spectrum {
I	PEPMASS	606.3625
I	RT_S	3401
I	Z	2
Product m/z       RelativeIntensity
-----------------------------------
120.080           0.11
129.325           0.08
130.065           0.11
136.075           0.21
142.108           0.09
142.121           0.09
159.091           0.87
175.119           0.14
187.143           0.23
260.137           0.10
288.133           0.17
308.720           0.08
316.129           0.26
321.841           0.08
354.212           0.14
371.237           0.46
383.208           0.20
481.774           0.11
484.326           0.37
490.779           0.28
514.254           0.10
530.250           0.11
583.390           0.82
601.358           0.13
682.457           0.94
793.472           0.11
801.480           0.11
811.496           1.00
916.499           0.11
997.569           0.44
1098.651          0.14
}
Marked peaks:
m/z 175.119: y1 +R
m/z 371.237: y3 +PV
m/z 484.326: y4 +I
m/z 583.390: y5 +V
m/z 682.457: y6 +V
m/z 811.496: y7 +E
m/z 997.569: y8 +W
m/z 1098.651: y9 +T
m/z 530.250: b4
m/z 354.212: y3-NH3
m/z 490.779: y8-NH3^2+
m/z 383.208: b3-H2O
m/z 187.143: a2
m/z 260.137: int. TW-CO
m/z 288.133: int. TW
m/z 316.129: int. WE
m/z 159.091: immonium W
Proposed sequence: LTWEVVIPVR [high]
Elemental formula: C58H94N14O14 | Precursor error: +2.5 ppm | Matched intensity: 81% | Bond coverage: 8 of 9 | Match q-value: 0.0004 | Protein: Ubiquitin carboxyl-terminal hydrolase (usp-4, V6CJY2) | Protein positions: 840-849 | Measured neutral mass: 1210.710 Da

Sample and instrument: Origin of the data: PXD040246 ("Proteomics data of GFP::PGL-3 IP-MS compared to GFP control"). Sample from Caenorhabditis elegans. Sample details: material: embryos; treatment: heat stress (26 °C); extract: GFP-Trap immunoprecipitation. Enzymatic digestion was performed using trypsin. Peptides were fragmented with HCD and the spectra were recorded on Orbitrap Exploris 480.